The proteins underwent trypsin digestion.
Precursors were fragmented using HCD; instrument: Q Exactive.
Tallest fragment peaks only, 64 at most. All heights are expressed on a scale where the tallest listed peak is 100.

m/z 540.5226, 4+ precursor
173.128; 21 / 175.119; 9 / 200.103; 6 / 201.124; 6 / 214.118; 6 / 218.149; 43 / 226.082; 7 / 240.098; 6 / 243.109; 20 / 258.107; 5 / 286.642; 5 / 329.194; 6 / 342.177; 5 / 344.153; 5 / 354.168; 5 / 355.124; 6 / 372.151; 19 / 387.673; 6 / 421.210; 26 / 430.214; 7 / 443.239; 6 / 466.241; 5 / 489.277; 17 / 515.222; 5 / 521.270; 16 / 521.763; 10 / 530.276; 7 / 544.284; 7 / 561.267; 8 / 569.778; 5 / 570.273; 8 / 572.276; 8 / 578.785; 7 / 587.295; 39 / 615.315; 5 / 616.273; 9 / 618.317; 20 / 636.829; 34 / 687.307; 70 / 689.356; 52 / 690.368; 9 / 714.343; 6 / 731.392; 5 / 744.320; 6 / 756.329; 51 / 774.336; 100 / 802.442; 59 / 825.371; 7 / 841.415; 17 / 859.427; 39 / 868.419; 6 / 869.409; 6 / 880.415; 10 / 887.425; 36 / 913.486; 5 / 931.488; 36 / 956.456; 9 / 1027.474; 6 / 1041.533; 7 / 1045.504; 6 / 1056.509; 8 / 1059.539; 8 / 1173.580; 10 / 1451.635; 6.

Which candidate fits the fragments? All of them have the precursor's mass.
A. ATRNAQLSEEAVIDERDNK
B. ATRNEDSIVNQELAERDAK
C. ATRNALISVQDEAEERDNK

Candidate B.

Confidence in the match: 99%
Annotated peaks: b7 at 774.34, b6 at 687.31, y7 at 802.44, y6 at 689.36, b7-H2O at 756.33, y2 at 218.15, y10 2+ at 587.30, a8 at 859.43, b8 at 887.43, y8 at 931.49, y11 2+ at 636.83, internal-NQ at 243.11, y5 at 618.32, internal-NQE at 372.15, y4 at 489.28, y9-H2O 2+ at 521.27, y10 at 1173.58, y9-NH3 2+ at 521.76, y9 at 1059.54, b5 at 572.28, y9 2+ at 530.28, a5 at 544.28, y10-NH3 2+ at 578.79, y9-H2O at 1041.53, y2-NH3 at 201.12, b8-H2O at 869.41, b3 at 329.19, internal-VN at 214.12, b7 2+ at 387.67, b4 at 443.24, internal-QE-H2O at 240.10, b6 2+ at 344.15, y8-H2O at 913.49, b5 2+ at 286.64, y8 2+ at 466.24, internal-VNQ at 342.18, internal-RNED at 515.22, internal-QE at 258.11